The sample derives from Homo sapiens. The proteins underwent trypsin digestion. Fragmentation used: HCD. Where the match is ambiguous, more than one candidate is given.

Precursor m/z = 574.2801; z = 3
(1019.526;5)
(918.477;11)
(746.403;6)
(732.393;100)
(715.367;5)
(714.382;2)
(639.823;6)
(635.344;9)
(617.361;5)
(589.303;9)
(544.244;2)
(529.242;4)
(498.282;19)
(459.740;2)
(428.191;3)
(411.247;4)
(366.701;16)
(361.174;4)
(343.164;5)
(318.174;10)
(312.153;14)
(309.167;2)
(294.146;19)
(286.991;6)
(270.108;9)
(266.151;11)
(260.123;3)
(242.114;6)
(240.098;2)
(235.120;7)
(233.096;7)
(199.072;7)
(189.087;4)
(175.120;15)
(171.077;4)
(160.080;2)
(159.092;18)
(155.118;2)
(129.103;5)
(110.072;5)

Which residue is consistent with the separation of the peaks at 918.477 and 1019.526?
Gap 101.049: threonine (T), residue mass 101.048.

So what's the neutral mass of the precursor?
1719.818 Da; that is (m/z − 1.00728) times 3.

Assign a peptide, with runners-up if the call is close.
{"[-17.0265]-QTVMTSATWPHSVHR": "99%"}

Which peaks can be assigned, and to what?
110.07	immonium H
159.09	immonium W
171.08	internal TS-H2O
175.12	y(1)
189.09	internal TS
233.10	internal MT
235.12	internal PH
242.11	internal TSA-H2O
260.12	internal TSA
294.15	b(3)-H2O
309.17	y(5)-H2O(2+)
312.15	b(3)
318.17	y(5)(2+)
361.17	internal TSAT
366.70	y(6)(2+)
411.25	y(3)
459.74	y(7)(2+)
498.28	y(4)
544.24	b(5)
589.30	y(10)(2+)
635.34	y(5)
639.82	y(11)(2+)
714.38	y(6)-H2O
715.37	y(6)-NH3
732.39	y(6)
918.48	y(7)
1019.53	y(8)

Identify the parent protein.
Probable ATP-dependent RNA helicase DDX43 (DDX43, Q9NXZ2), residues 422 to 436.

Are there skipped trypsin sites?
Count: 0.